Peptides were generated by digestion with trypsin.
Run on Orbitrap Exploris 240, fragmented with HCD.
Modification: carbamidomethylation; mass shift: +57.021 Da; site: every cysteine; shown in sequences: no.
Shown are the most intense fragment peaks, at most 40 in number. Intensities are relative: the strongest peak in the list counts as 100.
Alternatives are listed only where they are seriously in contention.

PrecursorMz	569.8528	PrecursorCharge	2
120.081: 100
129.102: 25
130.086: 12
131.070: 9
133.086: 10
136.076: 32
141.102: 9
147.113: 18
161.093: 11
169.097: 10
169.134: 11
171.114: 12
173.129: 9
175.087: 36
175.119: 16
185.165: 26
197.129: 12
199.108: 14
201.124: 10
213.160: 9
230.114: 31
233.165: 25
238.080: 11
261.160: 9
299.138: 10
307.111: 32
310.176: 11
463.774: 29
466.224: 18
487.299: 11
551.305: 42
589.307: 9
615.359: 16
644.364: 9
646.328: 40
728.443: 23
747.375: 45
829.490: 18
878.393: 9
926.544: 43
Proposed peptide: VLPTLQAIQR (confidence 99%)
PTMs: none; Elemental formula: C51H91N15O14; Theoretical neutral mass: 1137.6870 Da; Mass error: +3.6 ppm; Explained intensity: 23%; Backbone bonds with an ion: 6 of 9; Neutral mass: 1137.691 Da
Assignments:
  175.12 y1 +R
  487.30 y4 +AIQ
  615.36 y5 +Q
  728.44 y6 +L
  829.49 y7 +T
  926.54 y8 +P
  463.77 y8++
  213.16 b2 +VL
  185.17 a2